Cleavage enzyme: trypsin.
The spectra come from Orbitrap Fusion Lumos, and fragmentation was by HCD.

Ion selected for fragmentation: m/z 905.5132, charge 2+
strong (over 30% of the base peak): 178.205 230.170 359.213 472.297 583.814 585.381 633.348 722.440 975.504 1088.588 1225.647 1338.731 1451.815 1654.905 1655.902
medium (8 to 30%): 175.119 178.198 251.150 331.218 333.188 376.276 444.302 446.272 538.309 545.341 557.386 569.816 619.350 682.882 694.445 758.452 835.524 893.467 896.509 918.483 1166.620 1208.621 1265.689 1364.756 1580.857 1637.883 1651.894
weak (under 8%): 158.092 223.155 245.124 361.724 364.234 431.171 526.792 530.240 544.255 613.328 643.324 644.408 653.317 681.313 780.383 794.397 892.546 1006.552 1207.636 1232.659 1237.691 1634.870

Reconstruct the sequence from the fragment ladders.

The neutral mass is 1809.012 Da for the 2+ precursor at m/z 905.5132.

y fragments, read from the C-terminus, starting with one water and one proton (19.018):
y1 175.119: +156.101 = R
y3 333.188: +158.069 = possibly A + S, or G + T (order not shown)
y4 446.272: +113.084 = L/I
y5 545.341: +99.069 = V
y6 644.408: +99.067 = V
y7 758.452: +114.044 = N
y8 918.483: +160.031 = C(+57.02)
y9 975.504: +57.021 = G
y10 1088.588: +113.084 = L/I
y11 1225.647: +137.059 = H
y12 1338.731: +113.084 = L/I
y13 1451.815: +113.084 = L/I
MH+ - last y ion: 358.20 = E with the terminal +229.16

b-ion series, N-terminus onward, starting at 1.007 (a proton):
b1 359.213: +358.206 = E with the terminal +229.16
b2 472.297: +113.084 = L/I
b3 585.381: +113.084 = L/I
b4 722.440: +137.059 = H
b5 835.524: +113.084 = L/I
b6 892.546: +57.022 = G
b8 1166.620: +274.074 = possibly C(+57.02) + N (order not shown)
b9 1265.689: +99.069 = V
b10 1364.756: +99.067 = V

The steps fix (+229.16)-ELLHLGC(+57.02)NVVL{158.069}R, where a mass stands for residues that they leave open. L is written for L/I.

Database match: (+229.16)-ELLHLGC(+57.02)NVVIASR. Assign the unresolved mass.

The gap of 158.069 is AS, calculated 158.069.
The peptide's calculated mass is 1809.013 Da.

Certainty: high
Fragment assignments: 158.09 [y1-NH3], 175.12 [y1], 223.16 [LH-CO internal], 230.17 [tag ion], 245.12 [y2-NH3], 251.15 [LH internal], 331.22 [a1], 333.19 [y3], 359.21 [b1], 364.23 [LLH internal], 431.17 [GC(+57.02)NV internal], 444.30 [a2], 446.27 [y4], 472.30 [b2], 526.79 [b7²⁺], 545.34 [y5], 557.39 [a3], 583.81 [b8²⁺], 585.38 [b3], 613.33 [y11²⁺], 633.35 [b9²⁺], 644.41 [y6], 682.88 [b10²⁺], 694.45 [a4], 722.44 [b4], 758.45 [y7], 835.52 [b5], 892.55 [b6], 896.51 [p-H2O²⁺], 918.48 [y8], 975.50 [y9], 1088.59 [y10], 1166.62 [b8], 1207.64 [y11-H2O], 1208.62 [y11-NH3], 1225.65 [y11], 1237.69 [a9], 1265.69 [b9], 1338.73 [y12], 1364.76 [b10], 1451.82 [y13]